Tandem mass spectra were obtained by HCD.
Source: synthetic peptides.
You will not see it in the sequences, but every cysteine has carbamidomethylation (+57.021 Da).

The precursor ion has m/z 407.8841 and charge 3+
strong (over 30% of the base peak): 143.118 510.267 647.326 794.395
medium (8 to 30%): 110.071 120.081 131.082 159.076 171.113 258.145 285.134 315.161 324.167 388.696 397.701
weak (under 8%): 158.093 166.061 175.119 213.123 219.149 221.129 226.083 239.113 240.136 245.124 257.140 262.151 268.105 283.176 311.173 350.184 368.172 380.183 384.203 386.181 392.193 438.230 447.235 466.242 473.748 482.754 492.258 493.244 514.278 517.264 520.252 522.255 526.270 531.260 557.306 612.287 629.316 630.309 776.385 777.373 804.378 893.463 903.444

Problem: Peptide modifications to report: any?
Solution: No.

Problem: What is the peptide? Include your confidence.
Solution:
- GLSAVFHTFSR (almost certain, 99%)

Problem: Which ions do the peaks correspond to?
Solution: y1 = 175.119 | y2 = 262.151 | y4 = 510.267 | y5 = 647.326 | y5++ = 324.167 | y6 = 794.395 | y6++ = 397.701 | y7 = 893.463 | y7++ = 447.235 | y8++ = 482.754 | y9++ = 526.270 | b2 = 171.113 | b3 = 258.145 | y1-NH3 = 158.093 | y2-NH3 = 245.124 | y3-NH3 = 392.193 | y4-H2O = 492.258 | y4-NH3 = 493.244 | y5-H2O = 629.316 | y5-H2O++ = 315.161 | y6-H2O = 776.385 | y6-NH3 = 777.373 | y6-H2O++ = 388.696 | y7-H2O++ = 438.230 | y8-H2O++ = 473.748 | y9-H2O++ = 517.264 | b3-H2O = 240.136 | b4-H2O = 311.173 | b6-H2O = 557.306 | a2 = 143.118 | internal SA-CO = 131.082 | internal SA = 159.076 | internal HT = 239.113 | internal FH-CO = 257.140 | internal FH = 285.134 | internal FHT-H2O = 368.172 | internal VFH = 384.203 | internal FHT = 386.181 | H immonium = 110.071 | F immonium = 120.081

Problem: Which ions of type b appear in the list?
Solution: b2 and b3.

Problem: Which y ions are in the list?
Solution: y1, y2, y4, y5, y6, y7, y8 and y9.

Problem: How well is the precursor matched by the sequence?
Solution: theoretical_mz=407.8840; error=+0.2 ppm.

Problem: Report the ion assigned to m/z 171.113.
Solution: m/z 171.113 is labelled b2, which refers to the first 2 residues (GL), charge 1+.